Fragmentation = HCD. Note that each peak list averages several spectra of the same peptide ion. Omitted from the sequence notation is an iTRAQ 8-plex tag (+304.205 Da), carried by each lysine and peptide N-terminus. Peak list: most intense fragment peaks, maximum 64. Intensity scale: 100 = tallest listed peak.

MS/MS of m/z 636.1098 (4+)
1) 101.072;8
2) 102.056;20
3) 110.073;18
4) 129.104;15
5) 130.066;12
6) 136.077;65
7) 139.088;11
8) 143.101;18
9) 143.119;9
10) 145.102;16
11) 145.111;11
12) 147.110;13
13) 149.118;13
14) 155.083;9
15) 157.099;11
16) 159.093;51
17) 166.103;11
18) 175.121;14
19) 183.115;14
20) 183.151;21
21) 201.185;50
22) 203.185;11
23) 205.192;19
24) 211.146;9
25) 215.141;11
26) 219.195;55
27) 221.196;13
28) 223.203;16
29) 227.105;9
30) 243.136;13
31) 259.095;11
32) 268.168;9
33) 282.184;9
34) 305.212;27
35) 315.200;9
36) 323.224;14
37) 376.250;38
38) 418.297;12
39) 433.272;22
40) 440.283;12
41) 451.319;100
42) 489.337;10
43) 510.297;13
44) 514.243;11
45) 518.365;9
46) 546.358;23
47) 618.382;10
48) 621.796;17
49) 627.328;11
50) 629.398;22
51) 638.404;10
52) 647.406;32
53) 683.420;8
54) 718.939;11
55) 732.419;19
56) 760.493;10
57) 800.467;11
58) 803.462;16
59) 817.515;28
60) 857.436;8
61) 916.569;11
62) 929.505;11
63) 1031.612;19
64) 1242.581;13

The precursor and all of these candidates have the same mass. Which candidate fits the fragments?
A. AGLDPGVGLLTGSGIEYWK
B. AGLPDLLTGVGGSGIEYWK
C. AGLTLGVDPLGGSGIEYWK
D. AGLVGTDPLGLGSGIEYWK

C
Series b and y, matched ions: 6 for A, 6 for B, 11 for C and 7 for D.

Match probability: 99%
Matched peaks: y1+ 451.319, imm. Y 136.077, imm. W 159.093, b1+ 376.250, b4+ 647.406, b6+ 817.515, tag ion 305.212, b3+ 546.358, b2+ 433.272, b4-H2O+ 629.398, imm. E 102.056, b8+ 1031.612, b7+ 916.569, y3+ 800.467, y4+ 929.505, b5+ 760.493, int. PLG 268.168, a3+ 518.365